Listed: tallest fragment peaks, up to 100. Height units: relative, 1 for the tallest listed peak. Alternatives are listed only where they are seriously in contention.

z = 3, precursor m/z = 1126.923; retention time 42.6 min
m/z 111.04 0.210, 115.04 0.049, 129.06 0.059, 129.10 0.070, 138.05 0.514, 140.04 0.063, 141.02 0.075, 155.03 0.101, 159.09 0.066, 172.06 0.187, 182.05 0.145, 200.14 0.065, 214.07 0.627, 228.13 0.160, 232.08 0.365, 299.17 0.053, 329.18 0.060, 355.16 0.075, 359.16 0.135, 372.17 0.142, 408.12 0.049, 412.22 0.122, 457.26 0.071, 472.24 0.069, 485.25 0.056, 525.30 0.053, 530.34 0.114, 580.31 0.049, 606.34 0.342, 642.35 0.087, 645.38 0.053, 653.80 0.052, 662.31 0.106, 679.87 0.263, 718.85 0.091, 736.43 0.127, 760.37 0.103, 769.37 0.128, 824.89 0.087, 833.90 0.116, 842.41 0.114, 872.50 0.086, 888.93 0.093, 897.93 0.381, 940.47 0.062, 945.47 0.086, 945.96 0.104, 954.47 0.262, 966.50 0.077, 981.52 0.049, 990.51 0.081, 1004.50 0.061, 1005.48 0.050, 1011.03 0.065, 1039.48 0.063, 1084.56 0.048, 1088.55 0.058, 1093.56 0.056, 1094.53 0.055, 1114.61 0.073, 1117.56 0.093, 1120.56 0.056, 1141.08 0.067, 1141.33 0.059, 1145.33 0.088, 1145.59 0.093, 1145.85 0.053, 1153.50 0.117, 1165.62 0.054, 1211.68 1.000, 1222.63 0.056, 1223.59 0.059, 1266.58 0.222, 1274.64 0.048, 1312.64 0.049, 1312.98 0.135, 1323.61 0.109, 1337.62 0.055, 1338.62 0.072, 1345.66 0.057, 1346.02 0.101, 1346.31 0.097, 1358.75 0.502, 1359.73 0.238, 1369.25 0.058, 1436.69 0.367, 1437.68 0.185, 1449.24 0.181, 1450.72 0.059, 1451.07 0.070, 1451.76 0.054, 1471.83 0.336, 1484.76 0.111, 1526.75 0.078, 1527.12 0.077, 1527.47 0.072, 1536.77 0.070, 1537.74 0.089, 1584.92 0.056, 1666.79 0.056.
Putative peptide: ATGFDGRGNYNLGITEQIIFPEINIDKINR (prob. 0.90)
Mods: none | Cleavages seen: 14 of 29 | Taxon: Cellulophaga lytica
Fragment ions: 1211.68 -> y10, 1358.75 -> y11, 897.93 -> b17++, 1436.69 -> b14, 606.34 -> y10++, 1471.83 -> y12, 679.87 -> y11++, 954.47 -> b18++, 1266.58 -> b12, 228.13 -> internal NL, 359.16 -> internal TEQ, 769.37 -> b15++, 736.43 -> y12++, 1153.50 -> b11, 833.90 -> b16++, 530.34 -> y4, 1323.61 -> b13, 662.31 -> b13++, 945.96 -> b18-NH3++, 760.37 -> b15-H2O++, 888.93 -> b17-H2O++, 718.85 -> b14++, 1537.74 -> b15, 824.89 -> b16-H2O++, 872.50 -> y7, 945.47 -> b18-H2O++, 1114.61 -> y9, 472.24 -> internal ITEQ, 200.14 -> internal NL-CO, 1011.03 -> b19++, 1584.92 -> y13, 1666.79 -> b16, 645.38 -> y5, 653.80 -> b13-NH3++

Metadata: Species listed for the study: Cellulophaga lytica and Pseudosulfitobacter pseudonitzschiae. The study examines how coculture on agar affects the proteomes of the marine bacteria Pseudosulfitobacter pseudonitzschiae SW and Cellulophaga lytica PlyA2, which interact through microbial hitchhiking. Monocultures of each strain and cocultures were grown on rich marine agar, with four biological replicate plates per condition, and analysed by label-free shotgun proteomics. Digest: trypsin. Mass spectrometer: Orbitrap Exploris 480. Fragmentation method: HCD.